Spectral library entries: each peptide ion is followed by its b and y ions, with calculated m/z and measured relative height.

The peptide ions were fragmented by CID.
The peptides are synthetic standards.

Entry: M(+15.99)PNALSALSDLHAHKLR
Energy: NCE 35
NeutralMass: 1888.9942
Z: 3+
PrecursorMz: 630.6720
mz_values: [245.095, 277.182, 288.203, 359.138, 381.230, 416.298, 430.175, 437.772, 495.286, 538.802, 543.260, 553.357, 595.344, 624.394, 669.330, 674.378, 701.329, 730.920, 737.859, 761.453, 766.439, 814.413, 823.460, 858.448, 871.987, 874.537, 989.564, 1016.472, 1076.596]
intensity_values: [7, 7, 3, 3, 11, 5, 7, 57, 7, 23, 8, 18, 39, 33, 3, 57, 2, 72, 2, 11, 100, 13, 87, 13, 46, 7, 2, 7, 3]
label: ["b2", "y4++", "y2", "b3", "y6++", "y3", "b4", "y7++", "y8++", "y9++", "b5", "y4", "y10++", "y5", "b13++", "y12++", "b7", "y13++", "b14++", "y6", "y14++", "b8", "y15++", "b16++", "y16++", "y7", "y8", "b10", "y9"]

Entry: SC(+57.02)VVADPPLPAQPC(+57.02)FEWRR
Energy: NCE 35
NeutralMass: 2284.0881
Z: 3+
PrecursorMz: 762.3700
mz_values: [248.070, 347.138, 446.207, 517.244, 525.751, 632.271, 673.825, 729.324, 730.367, 778.893, 827.420, 884.933, 920.452, 939.460, 969.986, 1019.520]
intensity_values: [3, 8, 8, 8, 1, 18, 4, 1, 2, 3, 100, 29, 32, 1, 30, 19]
label: ["b2", "b3", "b4", "b5", "y7++", "b6", "y10++", "b7", "y11++", "y12++", "y13++", "y14++", "y15++", "b9", "y16++", "y17++"]

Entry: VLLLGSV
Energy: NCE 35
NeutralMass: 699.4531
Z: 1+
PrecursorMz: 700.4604
mz_values: [205.118, 213.160, 262.140, 326.244, 375.224, 439.328, 488.308, 496.349, 583.381, 601.392]
intensity_values: [2, 11, 3, 51, 33, 50, 43, 62, 100, 10]
label: ["y2", "b2", "y3", "b3", "y4", "b4", "y5", "b5", "b6", "y6"]

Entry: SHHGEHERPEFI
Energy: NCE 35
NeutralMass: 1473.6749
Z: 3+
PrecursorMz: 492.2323
mz_values: [225.098, 279.170, 343.144, 362.157, 395.708, 407.665, 408.213, 419.179, 464.238, 485.716, 505.266, 534.242, 548.221, 557.270, 598.763, 625.799, 661.367, 672.297, 685.280, 694.329, 790.409, 814.323, 927.468]
intensity_values: [36, 8, 7, 4, 7, 5, 2, 3, 21, 5, 4, 2, 7, 19, 35, 100, 7, 75, 2, 2, 9, 2, 2]
label: ["b2", "y2", "b6++", "b3", "y6++", "b7++", "y3", "b4", "y7++", "b8++", "y4", "b9++", "b5", "y9++", "b10++", "y10++", "y5", "b11++", "b6", "y11++", "y6", "b7", "y7"]

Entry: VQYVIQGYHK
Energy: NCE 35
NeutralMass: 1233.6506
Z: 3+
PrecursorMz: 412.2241
mz_values: [228.134, 316.661, 373.203, 391.198, 422.737, 490.266, 504.257, 568.298, 603.350, 632.315, 745.399]
intensity_values: [17, 2, 3, 2, 3, 5, 100, 22, 3, 4, 3]
label: ["b2", "y5++", "y6++", "b3", "y7++", "b4", "y4", "y9++", "b5", "y5", "y6"]

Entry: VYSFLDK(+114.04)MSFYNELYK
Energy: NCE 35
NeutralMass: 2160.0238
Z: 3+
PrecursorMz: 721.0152
mz_values: [263.139, 310.176, 350.171, 415.208, 423.260, 488.742, 497.239, 532.258, 549.768, 552.303, 593.284, 597.779, 610.324, 666.346, 725.350, 748.350, 776.361, 805.371, 829.409, 832.903, 869.893, 906.437, 926.435, 949.953, 967.488, 976.477, 1007.966, 1031.485, 1063.510, 1098.529, 1185.561, 1194.550]
intensity_values: [16, 6, 5, 2, 3, 10, 2, 8, 2, 4, 6, 7, 5, 19, 2, 2, 26, 1, 31, 19, 2, 11, 4, 100, 4, 16, 2, 23, 18, 4, 2, 3]
label: ["b2", "y2", "b3", "y6++", "y3", "y7++", "b4", "y8++", "b8++", "y4", "b9++", "y9++", "b5", "y5", "b6", "b11++", "y11++", "b12++", "y6", "y12++", "b13++", "y13++", "b14++", "y14++", "b7", "y7", "b15++", "y15++", "y8", "b8", "b9", "y9"]

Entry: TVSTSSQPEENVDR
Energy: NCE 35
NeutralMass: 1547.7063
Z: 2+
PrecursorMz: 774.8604
mz_values: [290.146, 389.214, 476.235, 503.257, 563.267, 580.763, 631.286, 632.300, 674.802, 691.326, 761.342, 858.395, 986.454, 1046.464, 1073.486, 1160.518, 1259.575, 1261.566, 1348.598, 1374.602]
intensity_values: [2, 2, 2, 7, 2, 2, 3, 3, 27, 17, 1, 100, 11, 2, 14, 9, 2, 3, 8, 2]
label: ["y2", "y3", "b5", "y4", "b6", "y10++", "y11++", "y5", "y12++", "b7", "y6", "y7", "y8", "b10", "y9", "y10", "b12", "y11", "y12", "b13"]

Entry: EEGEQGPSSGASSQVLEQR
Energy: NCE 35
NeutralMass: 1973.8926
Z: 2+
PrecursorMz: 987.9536
mz_values: [303.178, 316.114, 432.220, 445.157, 509.270, 537.781, 545.304, 573.215, 581.297, 624.813, 630.237, 644.373, 673.339, 701.850, 727.289, 765.879, 772.431, 814.321, 830.400, 859.463, 901.353, 923.432, 946.495, 958.375, 1017.532, 1029.412, 1074.554, 1116.444, 1161.586, 1203.476, 1248.618, 1331.535, 1345.671, 1402.692, 1430.603, 1530.751, 1543.687, 1672.730, 1800.788]
intensity_values: [19, 1, 57, 4, 4, 3, 78, 11, 1, 2, 5, 47, 11, 18, 3, 44, 29, 10, 6, 100, 13, 7, 78, 4, 17, 16, 75, 9, 50, 5, 6, 9, 65, 81, 23, 7, 13, 9, 7]
label: ["y2", "b3", "y3", "b4", "y9++", "y10++", "y4", "b5", "y11++", "y12++", "b6", "y5", "y13++", "y14++", "b7", "y15++", "y6", "b8", "y16++", "y7", "b9", "y18++", "y8", "b10", "y9", "b11", "y10", "b12", "y11", "b13", "y12", "b14", "y13", "y14", "b15", "y15", "b16", "b17", "b18"]

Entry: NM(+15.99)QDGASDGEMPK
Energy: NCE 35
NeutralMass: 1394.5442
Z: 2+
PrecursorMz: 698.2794
mz_values: [244.166, 262.086, 375.206, 390.144, 504.249, 505.171, 561.270, 562.193, 567.740, 633.230, 641.258, 676.297, 720.262, 763.329, 834.366, 835.289, 891.388, 892.310, 1006.415, 1021.353, 1134.473, 1152.393]
intensity_values: [38, 31, 35, 11, 5, 38, 46, 12, 3, 23, 37, 34, 8, 88, 17, 28, 78, 28, 65, 20, 100, 45]
label: ["y2", "b2", "y3", "b3", "y4", "b4", "y5", "b5", "y11++", "b6", "y12++", "y6", "b7", "y7", "y8", "b8", "y9", "b9", "y10", "b10", "y11", "b11"]

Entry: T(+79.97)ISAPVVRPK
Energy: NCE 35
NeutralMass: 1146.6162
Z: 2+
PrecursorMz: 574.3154
mz_values: [244.166, 295.105, 348.232, 382.137, 383.750, 400.267, 427.266, 453.174, 483.808, 499.335, 501.263, 550.227, 598.404, 649.296, 695.456, 748.364, 766.493, 853.525, 904.465, 1001.518]
intensity_values: [6, 13, 22, 8, 7, 15, 100, 4, 84, 7, 3, 4, 1, 1, 68, 2, 22, 24, 6, 2]
label: ["y2", "b2", "y6++", "b3", "y7++", "y3", "y8++", "b4", "y9++", "y4", "b9++", "b5", "y5", "b6", "y6", "b7", "y7", "y8", "b8", "b9"]

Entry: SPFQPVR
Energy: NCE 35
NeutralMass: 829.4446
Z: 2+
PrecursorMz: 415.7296
mz_values: [175.119, 185.092, 274.187, 323.687, 332.160, 371.240, 372.214, 460.219, 499.299, 646.367, 656.340]
intensity_values: [6, 12, 1, 34, 16, 100, 76, 28, 39, 49, 4]
label: ["y1", "b2", "y2", "y5++", "b3", "y3", "y6++", "b4", "y4", "y5", "b6"]

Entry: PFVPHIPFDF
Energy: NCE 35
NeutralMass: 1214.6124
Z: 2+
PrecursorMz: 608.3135
mz_values: [245.128, 281.113, 344.197, 428.182, 441.250, 468.261, 486.253, 525.234, 559.787, 578.309, 638.318, 691.393, 775.377, 788.445, 872.430, 935.514, 971.499, 1050.541]
intensity_values: [16, 2, 9, 2, 2, 4, 2, 100, 2, 15, 4, 55, 3, 1, 25, 5, 10, 6]
label: ["b2", "y2", "b3", "y3", "b4", "b8++", "y8++", "y4", "y9++", "b5", "y5", "b6", "y6", "b7", "y7", "b8", "y8", "b9"]